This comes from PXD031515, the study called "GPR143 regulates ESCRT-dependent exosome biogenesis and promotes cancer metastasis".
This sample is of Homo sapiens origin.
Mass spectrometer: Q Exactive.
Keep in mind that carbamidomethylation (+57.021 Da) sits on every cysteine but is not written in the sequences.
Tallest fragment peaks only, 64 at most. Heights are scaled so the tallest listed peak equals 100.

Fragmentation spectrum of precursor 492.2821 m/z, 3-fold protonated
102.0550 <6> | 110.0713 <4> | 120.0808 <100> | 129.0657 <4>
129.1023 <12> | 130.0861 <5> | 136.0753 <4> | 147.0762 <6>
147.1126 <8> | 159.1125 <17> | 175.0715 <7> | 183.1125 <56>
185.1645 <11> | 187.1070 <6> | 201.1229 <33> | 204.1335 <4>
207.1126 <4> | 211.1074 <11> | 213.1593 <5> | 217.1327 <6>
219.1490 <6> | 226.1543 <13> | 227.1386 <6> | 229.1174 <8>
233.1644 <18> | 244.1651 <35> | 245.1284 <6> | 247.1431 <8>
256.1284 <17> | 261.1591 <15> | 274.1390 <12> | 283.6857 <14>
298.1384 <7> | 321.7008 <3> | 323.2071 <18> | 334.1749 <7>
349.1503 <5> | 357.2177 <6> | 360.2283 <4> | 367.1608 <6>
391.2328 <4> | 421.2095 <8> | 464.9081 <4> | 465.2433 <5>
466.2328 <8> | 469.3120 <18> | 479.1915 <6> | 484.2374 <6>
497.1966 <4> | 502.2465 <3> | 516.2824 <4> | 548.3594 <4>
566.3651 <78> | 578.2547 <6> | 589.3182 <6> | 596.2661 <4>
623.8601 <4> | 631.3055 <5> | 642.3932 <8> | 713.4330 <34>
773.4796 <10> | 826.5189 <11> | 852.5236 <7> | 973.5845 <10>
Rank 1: not identified
Precursor neutral mass: 1473.824 Da